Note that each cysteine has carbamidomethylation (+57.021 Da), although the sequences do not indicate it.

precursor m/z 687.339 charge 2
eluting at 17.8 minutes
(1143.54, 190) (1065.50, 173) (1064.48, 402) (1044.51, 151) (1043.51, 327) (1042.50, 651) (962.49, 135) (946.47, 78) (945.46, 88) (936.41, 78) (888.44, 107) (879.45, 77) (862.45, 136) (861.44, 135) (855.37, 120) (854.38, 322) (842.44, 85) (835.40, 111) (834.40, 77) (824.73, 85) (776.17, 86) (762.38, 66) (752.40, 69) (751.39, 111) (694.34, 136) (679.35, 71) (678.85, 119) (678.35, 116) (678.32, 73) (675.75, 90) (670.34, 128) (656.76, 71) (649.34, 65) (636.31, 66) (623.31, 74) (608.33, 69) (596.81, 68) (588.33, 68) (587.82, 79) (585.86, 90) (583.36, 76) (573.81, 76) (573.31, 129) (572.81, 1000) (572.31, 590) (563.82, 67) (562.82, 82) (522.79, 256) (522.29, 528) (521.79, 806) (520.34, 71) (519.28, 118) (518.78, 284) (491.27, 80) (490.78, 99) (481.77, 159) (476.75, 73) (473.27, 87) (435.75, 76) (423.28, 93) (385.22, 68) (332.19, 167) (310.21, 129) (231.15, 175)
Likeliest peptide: MVTPGHACPIKY
Certainty: very high
Formula: C61H96N16O16S2 | Monoisotopic mass: 1372.6632 Da | Intensity explained: 48% | Backbone bonds with an ion: 10 of 11 | Source protein: Fructose-bisphosphate aldolase C (ALDOC, P09972) | Residues: 233-244 | Taxon: Homo sapiens | Peptide ends: one end was not made by the enzyme | Residues the ladder does not order: M1-V2
Peak labels:
(1143.54, 190)(y10) (1065.50, 173)(b10 isotope) (1064.48, 402)(b10) (1044.51, 151)(?) (1043.51, 327)(y9 isotope) (1042.50, 651)(y9) (962.49, 135)(?) (946.47, 78)(?) (945.46, 88)(y8) (936.41, 78)(?) (888.44, 107)(y7) (879.45, 77)(?) (862.45, 136)(?) (861.44, 135)(?) (855.37, 120)(b8 isotope) (854.38, 322)(b8) (842.44, 85)(?) (835.40, 111)(?) (834.40, 77)(?) (824.73, 85)(?) (776.17, 86)(?) (762.38, 66)(?) (752.40, 69)(y6 isotope) (751.39, 111)(y6) (694.34, 136)(b7) (679.35, 71)(?) (678.85, 119)(?) (678.35, 116)(precursor-H2O++) (678.32, 73)(?) (675.75, 90)(?) (670.34, 128)(?) (656.76, 71)(?) (649.34, 65)(?) (636.31, 66)(?) (623.31, 74)(b6) (608.33, 69)(?) (596.81, 68)(b11++) (588.33, 68)(?) (587.82, 79)(?) (585.86, 90)(?) (583.36, 76)(?) (573.81, 76)(?) (573.31, 129)(?) (572.81, 1000)(?) (572.31, 590)(y10++) (563.82, 67)(?) (562.82, 82)(?) (522.79, 256)(?) (522.29, 528)(?) (521.79, 806)(y9++) (520.34, 71)(y4) (519.28, 118)(?) (518.78, 284)(?) (491.27, 80)(?) (490.78, 99)(?) (481.77, 159)(?) (476.75, 73)(?) (473.27, 87)(y8++) (435.75, 76)(?) (423.28, 93)(y3) (385.22, 68)(?) (332.19, 167)(b3) (310.21, 129)(y2) (231.15, 175)(b2)

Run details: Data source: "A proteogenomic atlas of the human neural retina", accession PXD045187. The sample was taken from Homo sapiens. Proteogenomic atlas of the healthy human neural retina, combining long-read RNA sequencing, whole-genome sequencing and shotgun proteomics to find novel transcript and protein isoforms. Neural retina from three donors without visual impairment was digested with several proteases to maximise coverage and searched against a custom database of predicted novel open reading frames. The sample: material: neural retina; clinical group: healthy (no visual impairment). Proteins were subjected to digestion with chymotrypsin. Note that the instrument was timsTOF Pro 2. The fragment scans are low resolution (about ±0.5 m/z).